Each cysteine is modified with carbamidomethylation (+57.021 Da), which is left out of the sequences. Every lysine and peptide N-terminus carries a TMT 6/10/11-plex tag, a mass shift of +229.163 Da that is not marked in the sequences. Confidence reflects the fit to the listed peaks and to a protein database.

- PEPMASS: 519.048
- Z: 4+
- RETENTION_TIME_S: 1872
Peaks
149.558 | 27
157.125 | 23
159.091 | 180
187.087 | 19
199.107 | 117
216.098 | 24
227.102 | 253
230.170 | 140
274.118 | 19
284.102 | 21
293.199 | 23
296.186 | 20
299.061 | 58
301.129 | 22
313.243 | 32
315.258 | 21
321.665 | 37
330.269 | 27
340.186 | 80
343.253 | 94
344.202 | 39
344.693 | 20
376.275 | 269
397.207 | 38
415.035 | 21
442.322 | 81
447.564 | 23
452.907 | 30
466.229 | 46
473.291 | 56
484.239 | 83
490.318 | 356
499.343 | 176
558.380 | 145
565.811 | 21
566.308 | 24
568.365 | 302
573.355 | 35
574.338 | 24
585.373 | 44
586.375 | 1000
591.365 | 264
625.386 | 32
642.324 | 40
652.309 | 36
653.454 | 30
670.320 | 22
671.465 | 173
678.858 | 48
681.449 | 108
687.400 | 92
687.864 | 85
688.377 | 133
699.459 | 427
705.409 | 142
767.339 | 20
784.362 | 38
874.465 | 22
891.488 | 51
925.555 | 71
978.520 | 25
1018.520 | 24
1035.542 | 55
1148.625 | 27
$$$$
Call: LVGSIPELGSWNTNK
Match confidence: 0.99
PTMs: only the fixed ones | Elemental formula: C88[13C]8H155N21[15N]2O27 | Calculated monoisotopic mass: 2072.1672 Da | Source protein: Glucoamylase (CTHT_0002240, G0RZA2) | Order not shown by the fragments: P6-E7
What each peak is: W immonium 159.091; PE-CO internal 199.107; NT internal 216.098; PE internal 227.102; tag ion 230.170; SW internal 274.118; y3++ 296.186; WN internal 301.129; a1+ 315.258; IPE internal 340.186; b1+ 343.253; y4-H2O++ 344.202; y4-NH3++ 344.693; y1+ 376.275; PELG internal 397.207; b2+ 442.322; y2-NH3+ 473.291; PELGS internal 484.239; y2+ 490.318; b3+ 499.343; a4+ 558.380; y8-H2O++ 565.811; y8-NH3++ 566.308; b4-H2O+ 568.365; y3-H2O+ 573.355; y3-NH3+ 574.338; b4+ 586.375; y3+ 591.365; PELGSW internal 670.320; a5+ 671.465; y10-H2O++ 678.858; b5-H2O+ 681.449; y4-H2O+ 687.400; y10++ 687.864; y4-NH3+ 688.377; b5+ 699.459; y4+ 705.409; y5-NH3+ 874.465; y5+ 891.488; b7+ 925.555; y6+ 978.520; y7-NH3+ 1018.520; y7+ 1035.542; y8+ 1148.625

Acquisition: The sample under study is from Thermochaetoides thermophila. Experimental condition: strain: CGMCC 3.17990; material: mycelium; medium: CCM medium; time: 3 days growth; temperature: 30, 50 and 55 °C mixed in one TMT set; fraction: 2. Digestion protease: trypsin. Fragment spectra were generated by HCD and measured on Q Exactive Plus.